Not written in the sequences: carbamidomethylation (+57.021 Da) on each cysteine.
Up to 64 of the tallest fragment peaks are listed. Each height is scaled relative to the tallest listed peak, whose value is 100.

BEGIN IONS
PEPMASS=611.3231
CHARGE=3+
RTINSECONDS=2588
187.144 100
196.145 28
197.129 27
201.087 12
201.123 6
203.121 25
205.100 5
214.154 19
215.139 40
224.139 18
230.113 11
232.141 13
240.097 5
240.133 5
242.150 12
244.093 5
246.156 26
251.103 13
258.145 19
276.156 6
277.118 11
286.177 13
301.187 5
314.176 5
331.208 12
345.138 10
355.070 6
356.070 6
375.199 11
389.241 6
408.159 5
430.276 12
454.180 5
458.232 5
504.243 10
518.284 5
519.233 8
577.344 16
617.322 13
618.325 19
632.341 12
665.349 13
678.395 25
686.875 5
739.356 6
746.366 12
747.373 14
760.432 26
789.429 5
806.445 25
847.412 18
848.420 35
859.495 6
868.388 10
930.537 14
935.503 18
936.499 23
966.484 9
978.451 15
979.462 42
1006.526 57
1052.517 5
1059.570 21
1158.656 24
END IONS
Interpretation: VMTQDVVEAVKEEAKR
P(correct): 0.90
Runners-up: n/a
Modifications: none | Chemical formula: C77H134N22O27S | Calculated mass: 1830.9509 Da | Mass error: -1.9 ppm | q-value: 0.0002 | Protein match: Paraflagellar rod component (LMXM_09_1320, E9AMY4) | Location: 338-353 | Organism: Leishmania mexicana | Neutral mass: 1830.947 Da | Residues the ladder does not order: V1-Q4, D5-V6, E13-R16
Marked peaks: a2 = 203.121; y5 = 632.341; b12^2 = 665.349; y12^2 = 686.875; y6 = 760.432; y7 = 859.495; y8 = 930.537; y9 = 1059.570; y10 = 1158.656
Probably co-isolated: TLAEQTFVVGR, charge 2, m/z 610.84; its peaks: b2 = 215.139; y2 = 232.141; b3 = 286.177; y3 = 331.208; y4 = 430.276; y5 = 577.344; y6 = 678.395; y9 = 1006.526

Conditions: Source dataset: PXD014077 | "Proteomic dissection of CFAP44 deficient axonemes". The sample was prepared from Leishmania mexicana MHOM/GT/2001/U1103. Conditions of this sample: strain: MHOM/GT/2001/U1103 Cas9 T7; material: flagellar skeletons (axonemes) of promastigotes; genotype: parental (Cas9 T7); extract: detergent- and salt-insoluble flagellar skeleton fraction. Protein digestion was performed with trypsin. Peptides were fragmented with HCD and the spectra were recorded on Q Exactive.